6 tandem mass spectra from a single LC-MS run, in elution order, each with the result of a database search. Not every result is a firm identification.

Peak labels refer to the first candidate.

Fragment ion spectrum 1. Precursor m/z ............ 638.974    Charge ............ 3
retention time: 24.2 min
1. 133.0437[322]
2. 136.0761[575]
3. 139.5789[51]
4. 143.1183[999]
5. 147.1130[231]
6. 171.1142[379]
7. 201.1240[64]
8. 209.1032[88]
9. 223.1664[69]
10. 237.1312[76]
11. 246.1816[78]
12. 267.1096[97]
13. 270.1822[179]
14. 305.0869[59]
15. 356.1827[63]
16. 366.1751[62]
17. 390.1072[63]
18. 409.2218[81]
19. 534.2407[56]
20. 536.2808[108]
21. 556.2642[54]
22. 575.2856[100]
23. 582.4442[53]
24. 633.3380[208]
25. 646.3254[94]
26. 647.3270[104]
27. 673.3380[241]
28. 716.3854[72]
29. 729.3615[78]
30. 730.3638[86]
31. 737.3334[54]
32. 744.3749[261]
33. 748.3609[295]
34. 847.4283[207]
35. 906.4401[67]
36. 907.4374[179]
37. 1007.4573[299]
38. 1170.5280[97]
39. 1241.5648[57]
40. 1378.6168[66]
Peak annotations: 133.04 is imm. C(cam) | 136.08 is imm. Y | 143.12 is a2 | 147.11 is y1 | 171.11 is b2 | 209.10 is int. HA | 246.18 is y2 | 267.11 is int. EH | 366.18 is y6-NH3++ | 390.11 is int. DNC(+57.02) | 534.24 is b9++ | 536.28 is b5 | 633.34 is y5 | 673.34 is b6 | 716.39 is a7 | 730.36 is y6-H2O | 744.37 is b7 | 748.36 is y6 | 847.43 is y7 | 907.44 is b8 | 1007.46 is y8 | 1170.53 is y9 | 1241.56 is y10 | 1378.62 is y11
Likeliest peptide: GIEHVHAYC(+57.02)VDNC(+57.02)LVK isolated at M+1 - firm, 99%
Chemical formula: C82H128N24O25S2
Protein: UDP-N-acetylglucosamine diphosphorylase (SMACR_12608, A0A8S9A7S6)

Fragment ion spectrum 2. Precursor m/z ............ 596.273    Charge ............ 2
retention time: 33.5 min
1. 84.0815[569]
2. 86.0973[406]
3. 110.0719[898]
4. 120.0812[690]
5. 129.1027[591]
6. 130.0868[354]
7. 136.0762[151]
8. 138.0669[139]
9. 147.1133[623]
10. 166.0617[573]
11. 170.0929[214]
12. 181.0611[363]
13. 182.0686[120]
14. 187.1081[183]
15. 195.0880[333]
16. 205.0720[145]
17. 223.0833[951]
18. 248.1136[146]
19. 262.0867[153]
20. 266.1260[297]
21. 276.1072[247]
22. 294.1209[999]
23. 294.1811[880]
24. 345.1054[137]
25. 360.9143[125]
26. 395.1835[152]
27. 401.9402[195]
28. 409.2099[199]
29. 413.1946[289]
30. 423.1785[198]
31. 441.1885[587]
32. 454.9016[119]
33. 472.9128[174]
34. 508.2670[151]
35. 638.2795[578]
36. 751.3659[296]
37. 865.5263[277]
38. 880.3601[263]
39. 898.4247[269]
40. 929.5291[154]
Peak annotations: 84.08 is imm. K-NH3 | 86.10 is imm. L/I | 110.07 is imm. H | 120.08 is imm. F | 129.10 is y1-H2O | 130.09 is y1-NH3 | 138.07 is a1 | 147.11 is y1 | 166.06 is b1 | 195.09 is a2 | 205.07 is b2-H2O | 223.08 is b2 | 266.13 is a3 | 276.11 is b3-H2O | 294.12 is b3 | 294.18 is y2 | 345.11 is int. GGDD | 409.21 is y3 | 413.19 is a4 | 423.18 is b4-H2O | 441.19 is b4 | 638.28 is y6 | 751.37 is y7 | 880.36 is b9-H2O | 898.42 is y8
Likeliest peptide: (+27.99)-HGAFIGGDDFK - good, 90%
Chemical formula: C54H74N14O17
Protein: inositol-3-phosphate synthase (SMACR_06543, A0A8S8ZXD5)

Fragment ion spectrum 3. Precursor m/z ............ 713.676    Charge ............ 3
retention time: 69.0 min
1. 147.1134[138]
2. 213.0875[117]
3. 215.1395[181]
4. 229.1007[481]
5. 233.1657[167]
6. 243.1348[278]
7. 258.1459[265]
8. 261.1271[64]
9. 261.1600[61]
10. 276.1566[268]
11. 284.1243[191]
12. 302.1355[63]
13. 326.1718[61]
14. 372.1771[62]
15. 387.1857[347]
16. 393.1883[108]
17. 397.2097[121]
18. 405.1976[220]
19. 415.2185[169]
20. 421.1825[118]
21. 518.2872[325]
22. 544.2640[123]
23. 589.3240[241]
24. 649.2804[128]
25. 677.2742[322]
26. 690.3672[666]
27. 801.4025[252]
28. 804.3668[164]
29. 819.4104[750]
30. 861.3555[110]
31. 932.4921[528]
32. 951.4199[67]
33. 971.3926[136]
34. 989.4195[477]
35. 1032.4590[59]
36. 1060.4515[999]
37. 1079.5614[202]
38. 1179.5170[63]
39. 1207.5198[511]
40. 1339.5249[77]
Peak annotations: 147.11 is y1 | 215.14 is int. LE-CO | 229.10 is a2 | 233.17 is int. FL-CO | 243.13 is int. LE | 258.15 is y2-H2O | 261.16 is int. FL | 276.16 is y2 | 284.12 is int. PAD | 302.14 is int. ETA | 372.18 is int. LEE | 387.19 is y3-H2O | 397.21 is int. LPAD | 405.20 is y3 | 415.22 is int. LETA | 421.18 is int. PADH | 518.29 is y4 | 589.32 is y5 | 649.28 is a6 | 677.27 is b6 | 690.37 is y6 | 801.40 is y7-H2O | 819.41 is y7 | 861.36 is b8 | 932.49 is y8 | 971.39 is b9-H2O | 989.42 is b9 | 1032.46 is a10 | 1060.45 is b10 | 1079.56 is y9 | 1207.52 is b11
Likeliest peptide: C(+39.99)LPADHPSQAFLETALEEK - fair, 70%

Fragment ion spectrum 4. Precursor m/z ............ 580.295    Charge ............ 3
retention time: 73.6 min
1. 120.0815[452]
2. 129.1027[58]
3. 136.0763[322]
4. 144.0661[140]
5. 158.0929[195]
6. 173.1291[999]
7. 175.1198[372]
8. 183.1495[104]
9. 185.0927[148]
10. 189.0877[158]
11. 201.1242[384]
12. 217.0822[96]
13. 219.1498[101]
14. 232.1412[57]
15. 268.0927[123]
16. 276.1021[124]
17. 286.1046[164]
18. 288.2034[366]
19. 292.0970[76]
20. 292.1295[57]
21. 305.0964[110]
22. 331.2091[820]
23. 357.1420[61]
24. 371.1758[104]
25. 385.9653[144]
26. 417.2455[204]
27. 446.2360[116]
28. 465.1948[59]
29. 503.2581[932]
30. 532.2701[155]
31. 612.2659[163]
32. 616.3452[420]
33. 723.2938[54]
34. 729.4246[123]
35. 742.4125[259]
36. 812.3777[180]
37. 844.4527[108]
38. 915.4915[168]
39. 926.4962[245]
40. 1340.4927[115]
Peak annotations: 136.08 is imm. Y | 158.09 is y1-NH3 | 175.12 is y1 | 189.09 is a2 | 217.08 is b2 | 232.14 is y2 | 286.10 is b3-H2O | 292.13 is int. YQ | 331.21 is y3 | 357.14 is b4-H2O | 446.24 is y4 | 503.26 is y5 | 616.35 is y6 | 723.29 is b7 | 729.42 is y7 | 844.45 is y8 | 915.49 is y9
Likeliest peptide: DTSAYQGVADLLGDVGR isolated at M+2 - firm, 99%
Chemical formula: C73H117N21O28
Protein: Leukotriene A(4) hydrolase (SMACR_06601, A0A8S9A0U2)

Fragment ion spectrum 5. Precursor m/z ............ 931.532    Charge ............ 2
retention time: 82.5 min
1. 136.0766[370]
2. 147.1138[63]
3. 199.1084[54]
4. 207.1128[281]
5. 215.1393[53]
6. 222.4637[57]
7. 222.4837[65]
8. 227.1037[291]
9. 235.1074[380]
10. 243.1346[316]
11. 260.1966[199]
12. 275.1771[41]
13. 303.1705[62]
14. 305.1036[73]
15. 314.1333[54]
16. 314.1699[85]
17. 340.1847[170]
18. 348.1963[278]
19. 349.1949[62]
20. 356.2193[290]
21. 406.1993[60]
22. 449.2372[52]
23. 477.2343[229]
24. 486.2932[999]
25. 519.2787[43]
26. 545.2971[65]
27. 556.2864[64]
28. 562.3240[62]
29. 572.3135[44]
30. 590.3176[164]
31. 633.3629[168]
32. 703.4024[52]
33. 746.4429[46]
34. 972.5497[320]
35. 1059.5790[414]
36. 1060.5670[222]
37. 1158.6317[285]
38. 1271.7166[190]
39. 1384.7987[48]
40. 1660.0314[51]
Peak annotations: 136.08 is imm. Y | 147.11 is y1 | 199.11 is int. PE-CO | 207.11 is a2 | 215.14 is int. LE-CO | 227.10 is int. PE | 235.11 is b2 | 243.13 is int. LE | 260.20 is y2 | 314.13 is int. SPE | 340.18 is int. PEL | 348.20 is b3 | 356.22 is int. LEL | 406.20 is int. YLE | 449.24 is a4 | 477.23 is b4 | 486.29 is y4 | 519.28 is int. YLEL | 562.32 is a5 | 572.31 is b5-H2O | 590.32 is b5 | 633.36 is y5 | 703.40 is b6 | 746.44 is y6 | 972.55 is y8 | 1059.58 is y9 | 1158.63 is y10 | 1271.72 is y11 | 1384.80 is y12
Likeliest peptide: AYLELLVSPELFPEIK isolated at M+1 - firm, 99%
Chemical formula: C90H141N17O25
Protein: MTHFR SAM-binding regulatory domain-containing protein (SMACR_00862, A0A8S9A7I5)

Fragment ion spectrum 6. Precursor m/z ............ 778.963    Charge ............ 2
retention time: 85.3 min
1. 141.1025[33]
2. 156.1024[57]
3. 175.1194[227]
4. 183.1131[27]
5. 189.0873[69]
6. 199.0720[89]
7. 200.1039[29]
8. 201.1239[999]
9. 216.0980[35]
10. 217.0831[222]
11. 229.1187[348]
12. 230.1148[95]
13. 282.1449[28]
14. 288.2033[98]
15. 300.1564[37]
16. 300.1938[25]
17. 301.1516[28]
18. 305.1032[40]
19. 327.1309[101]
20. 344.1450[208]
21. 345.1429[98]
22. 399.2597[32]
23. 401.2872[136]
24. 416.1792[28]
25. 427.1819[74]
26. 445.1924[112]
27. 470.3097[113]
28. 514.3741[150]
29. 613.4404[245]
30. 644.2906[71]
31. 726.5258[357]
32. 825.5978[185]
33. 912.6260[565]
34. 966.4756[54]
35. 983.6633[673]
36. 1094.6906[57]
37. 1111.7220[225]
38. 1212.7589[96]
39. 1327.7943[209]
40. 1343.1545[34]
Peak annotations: 175.12 is y1 | 189.09 is int. DT-CO | 199.07 is int. DT-H2O | 200.10 is int. QA | 201.12 is a2 | 217.08 is int. DT | 229.12 is b2 | 230.11 is int. TQ | 288.20 is y2 | 300.19 is int. SVI | 301.15 is int. TQA | 327.13 is int. DTQ-H2O | 344.15 is b3 | 345.14 is int. DTQ | 399.26 is int. SVIV | 401.29 is y3 | 416.18 is int. DTQA | 427.18 is b4-H2O | 445.19 is b4 | 514.37 is y4 | 613.44 is y5 | 644.29 is b6 | 726.53 is y6 | 825.60 is y7 | 912.63 is y8 | 983.66 is y9 | 1094.69 is y10-NH3 | 1111.72 is y10 | 1212.76 is y11 | 1327.79 is y12
Likeliest peptide: DIDTQASVIVLLLR isolated at M+1 - firm, 99%
Chemical formula: C69H122N18O22
Protein: PCI domain-containing protein (SMACR_03664, A0A8S9A1V5)

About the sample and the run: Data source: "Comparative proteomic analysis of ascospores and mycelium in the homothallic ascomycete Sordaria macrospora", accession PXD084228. Sample species: Sordaria macrospora. Mycelium (liquid SWG, 4 days) or ascospores (solid SWG, 9-12 days) ground in liquid nitrogen, lysed; 12% SDS-PAGE lanes cut into 6 slices, in-gel digestion, C18 STAGE tips; nanoLC C18 on Q Exactive HF, data-dependent top-10 HCD. The sample: genotype: wild type; medium: SWG medium. Protein digestion was performed with trypsin. Mass spectrometer Q Exactive HF, fragmentation HCD.